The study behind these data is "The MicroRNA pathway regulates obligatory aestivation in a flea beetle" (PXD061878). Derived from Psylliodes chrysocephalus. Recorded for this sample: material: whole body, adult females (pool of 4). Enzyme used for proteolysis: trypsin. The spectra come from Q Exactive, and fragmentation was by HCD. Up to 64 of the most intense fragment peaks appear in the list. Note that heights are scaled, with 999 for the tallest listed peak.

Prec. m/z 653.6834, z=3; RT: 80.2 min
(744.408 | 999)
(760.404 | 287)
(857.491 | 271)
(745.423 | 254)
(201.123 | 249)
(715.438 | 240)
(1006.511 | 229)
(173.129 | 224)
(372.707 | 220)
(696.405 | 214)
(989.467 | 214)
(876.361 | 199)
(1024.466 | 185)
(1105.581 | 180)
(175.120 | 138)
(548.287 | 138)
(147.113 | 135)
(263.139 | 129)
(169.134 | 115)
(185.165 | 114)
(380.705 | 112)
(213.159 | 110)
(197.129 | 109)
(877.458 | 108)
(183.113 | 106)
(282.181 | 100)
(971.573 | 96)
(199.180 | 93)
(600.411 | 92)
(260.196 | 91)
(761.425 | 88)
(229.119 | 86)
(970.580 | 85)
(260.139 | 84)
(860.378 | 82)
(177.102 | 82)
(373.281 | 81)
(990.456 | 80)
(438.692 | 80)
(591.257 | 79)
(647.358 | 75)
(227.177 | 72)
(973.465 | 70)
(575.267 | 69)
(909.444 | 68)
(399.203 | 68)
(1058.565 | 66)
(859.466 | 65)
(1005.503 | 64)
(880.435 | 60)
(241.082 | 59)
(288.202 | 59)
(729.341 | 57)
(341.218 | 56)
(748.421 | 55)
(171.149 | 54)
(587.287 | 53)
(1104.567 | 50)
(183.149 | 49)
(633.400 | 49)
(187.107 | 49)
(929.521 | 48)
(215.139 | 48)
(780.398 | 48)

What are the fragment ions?
175.120	y1
548.287	y4
647.358	y5
744.408	y6
372.707	y6²⁺
857.491	y7
970.580	y8
213.159	b2
575.267	b5
729.341	b7
989.467	b9
185.165	a2

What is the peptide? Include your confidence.
IVMC[Carbamidomethyl]APGM[Oxidation]LILPVIMER - fairly confident, 95%